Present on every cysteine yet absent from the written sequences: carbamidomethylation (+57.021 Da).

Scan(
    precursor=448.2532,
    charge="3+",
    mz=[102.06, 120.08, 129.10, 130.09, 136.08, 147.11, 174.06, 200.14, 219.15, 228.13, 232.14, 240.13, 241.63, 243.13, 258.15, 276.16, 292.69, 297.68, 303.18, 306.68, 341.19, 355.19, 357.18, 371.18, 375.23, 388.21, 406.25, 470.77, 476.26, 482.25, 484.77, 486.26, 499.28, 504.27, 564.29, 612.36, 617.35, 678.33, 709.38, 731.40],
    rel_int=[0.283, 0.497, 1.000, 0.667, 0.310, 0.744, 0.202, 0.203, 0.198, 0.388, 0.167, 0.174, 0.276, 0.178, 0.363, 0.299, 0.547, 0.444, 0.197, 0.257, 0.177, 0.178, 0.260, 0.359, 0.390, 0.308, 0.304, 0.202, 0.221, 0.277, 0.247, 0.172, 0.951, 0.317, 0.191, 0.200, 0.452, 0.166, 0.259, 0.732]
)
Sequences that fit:
  [Acetyl]-RGN[Deamidated]KLNLEVEK 90%
Elemental formula: C57H99N17O20 | Precursor error: +9.3 ppm | Intensity explained: 59% | Bond coverage: 6 of 10 | Neutral mass: 1341.738 Da | Order taken from the database: R1-L5
Annotated peaks: 102.06 [immonium E], 129.10 [y1-H2O], 130.09 [y1-NH3], 147.11 [y1], 200.14 [LN-CO internal], 228.13 [LN internal], 243.13 [LE internal], 258.15 [y2-H2O], 276.16 [y2], 297.68 [b5-H2O++], 306.68 [b5++], 355.19 [b6-NH3++], 357.18 [NLE internal], 375.23 [y3], 476.26 [b8-NH3++], 484.77 [b8++], 486.26 [y4-H2O], 504.27 [y4], 617.35 [y5], 709.38 [b6-NH3], 731.40 [y6]

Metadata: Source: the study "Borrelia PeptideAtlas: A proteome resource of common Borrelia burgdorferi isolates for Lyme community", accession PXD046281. Taxonomy: Borreliella burgdorferi. Conditions of this sample: run type: fraction series; strain: B31-5A4; extract: total proteome, high pH reversed-phase fractionation; fraction: fraction 13.